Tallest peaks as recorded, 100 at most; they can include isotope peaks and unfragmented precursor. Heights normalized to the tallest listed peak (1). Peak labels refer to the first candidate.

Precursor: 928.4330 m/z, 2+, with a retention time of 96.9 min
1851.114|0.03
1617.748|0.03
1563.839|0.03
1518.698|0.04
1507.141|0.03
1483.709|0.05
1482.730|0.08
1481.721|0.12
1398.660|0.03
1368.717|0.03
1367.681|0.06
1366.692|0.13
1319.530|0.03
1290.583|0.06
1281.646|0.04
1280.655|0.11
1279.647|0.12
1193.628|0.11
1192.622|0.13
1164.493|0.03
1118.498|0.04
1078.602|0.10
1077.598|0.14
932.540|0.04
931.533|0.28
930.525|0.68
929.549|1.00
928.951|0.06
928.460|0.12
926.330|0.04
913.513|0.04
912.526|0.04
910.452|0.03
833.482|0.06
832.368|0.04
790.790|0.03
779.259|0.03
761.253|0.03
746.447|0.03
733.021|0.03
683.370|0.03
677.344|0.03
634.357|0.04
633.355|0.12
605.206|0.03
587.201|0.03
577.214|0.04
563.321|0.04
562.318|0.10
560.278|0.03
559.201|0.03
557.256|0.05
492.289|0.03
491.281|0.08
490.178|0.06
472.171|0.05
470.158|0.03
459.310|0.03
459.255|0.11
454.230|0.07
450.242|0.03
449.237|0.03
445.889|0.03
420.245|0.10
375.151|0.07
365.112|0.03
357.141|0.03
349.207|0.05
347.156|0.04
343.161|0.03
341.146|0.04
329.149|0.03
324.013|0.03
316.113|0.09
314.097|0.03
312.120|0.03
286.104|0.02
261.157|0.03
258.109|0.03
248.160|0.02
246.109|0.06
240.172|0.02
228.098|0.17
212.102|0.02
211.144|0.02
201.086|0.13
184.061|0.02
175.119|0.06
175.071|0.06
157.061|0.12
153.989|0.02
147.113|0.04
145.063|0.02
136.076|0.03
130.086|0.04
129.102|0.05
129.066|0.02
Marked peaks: 147.113 is y1 +K, 248.160 is y2 +T, 349.207 is y3 +T, 420.245 is y4 +A, 491.281 is y5 +A, 562.318 is y6 +A, 633.355 is y7 +A, 746.447 is y8 +L, 833.482 is y9 +S, 930.525 is y10 +P, 1077.598 is y11 +F, 1192.622 is y12 +D, 1279.647 is y13 +S, 1366.692 is y14 +S, 1481.721 is y15 +D, 175.071 is b2 +SS, 246.109 is b3 +A, 375.151 is b4 +E, 490.178 is b5 +D, 577.214 is b6 +S, 779.259 is b8 +SD, 926.330 is b9 +F, 129.102 is y1-H2O, 130.086 is y1-NH3, 912.526 is y10-H2O, 913.513 is y10-NH3, 157.061 is b2-H2O, 228.098 is b3-H2O, 357.141 is b4-H2O, 472.171 is b5-H2O, 559.201 is b6-H2O, 761.253 is b8-H2O, 347.156 is a4, 201.086 is int(AE), 316.113 is int(AED), 492.289 is y5 13C, 563.321 is y6 13C, 634.357 is y7 13C, 931.533 is y10 13C, 932.540 is y10 13C2, 1078.602 is y11 13C, 1193.628 is y12 13C, 1280.655 is y13 13C, 1482.730 is y15 13C
Peptide call: SSAEDSSDFPSLAAAATTK (0.99)
Chemical formula: C77H122N20O33 | Theoretical neutral mass: 1854.8483 Da | Precursor error: +1.7 ppm | Matched intensity: 58% | Protein's organism: Arabidopsis thaliana | Observed mass: 1854.851 Da

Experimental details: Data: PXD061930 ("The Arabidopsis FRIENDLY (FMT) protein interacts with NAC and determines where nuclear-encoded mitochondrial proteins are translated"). Species: Arabidopsis thaliana. Experimental condition: material: seedlings; time: 8 days growth, 6 h biotin labelling; medium: liquid medium; extract: streptavidin-purified biotinylated proteins, on-bead trypsin digest. Cleaved with trypsin. Instrument of acquisition: Q Exactive Plus.